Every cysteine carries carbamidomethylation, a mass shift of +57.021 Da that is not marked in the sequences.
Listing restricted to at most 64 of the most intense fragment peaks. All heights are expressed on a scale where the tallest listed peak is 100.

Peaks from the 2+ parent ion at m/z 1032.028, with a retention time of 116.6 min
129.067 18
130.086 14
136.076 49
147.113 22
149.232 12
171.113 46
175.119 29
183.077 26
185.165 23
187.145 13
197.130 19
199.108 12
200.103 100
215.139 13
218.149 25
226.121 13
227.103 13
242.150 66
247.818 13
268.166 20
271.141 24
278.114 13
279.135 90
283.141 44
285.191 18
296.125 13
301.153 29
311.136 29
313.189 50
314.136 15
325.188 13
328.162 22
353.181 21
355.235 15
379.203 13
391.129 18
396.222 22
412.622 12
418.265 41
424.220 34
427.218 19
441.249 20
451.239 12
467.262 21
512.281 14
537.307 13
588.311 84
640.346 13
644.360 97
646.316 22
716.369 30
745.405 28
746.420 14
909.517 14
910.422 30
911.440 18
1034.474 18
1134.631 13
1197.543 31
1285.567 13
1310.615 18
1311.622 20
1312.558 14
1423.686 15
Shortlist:
1) LGAAQAQLLYCETPESIAK	near certain, 99%
Chemical formula: C90H147N23O30S; Bonds covered: 14 of 18; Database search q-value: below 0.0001; Source protein: Heat shock protein 15 (hslR, B4F027); Position in protein: 77-95; Stretches of unproven order: L1-G2, C11-E12, P14-E15, S16-I17
Marked peaks: int. GAA at 200.103, y6 at 644.360, b3 at 242.150, b4 at 313.189, imm. Y at 136.076, b2 at 171.113, y4 at 418.265, b5-NH3 at 424.220, y10 at 1197.543, y7 at 745.405, y2 at 218.149, int. AAQ at 271.141, int. QAQ at 328.162, y1 at 147.113, y11 M+1 at 1311.622, b5 at 441.249, int. PESI at 427.218, a4 at 285.191, y11 at 1310.615, int. CET at 391.129, y9 at 1034.474, y16²⁺ at 911.440, int. QLL at 355.235, y12 at 1423.686, int. PES at 314.136, y1-NH3 at 130.086, b6 at 512.281, int. PES-H2O at 296.125, b7 at 640.346

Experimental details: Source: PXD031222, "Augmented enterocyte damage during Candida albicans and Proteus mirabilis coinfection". Species listed for the study: Candida albicans and Proteus mirabilis HI4320. Recorded for this sample: strain: HI4320; medium: KBM cell culture medium; treatment: none (unconditioned medium); time: 5 h. The peptides come from proteins digested with trypsin. Instrument of acquisition: Q Exactive HF.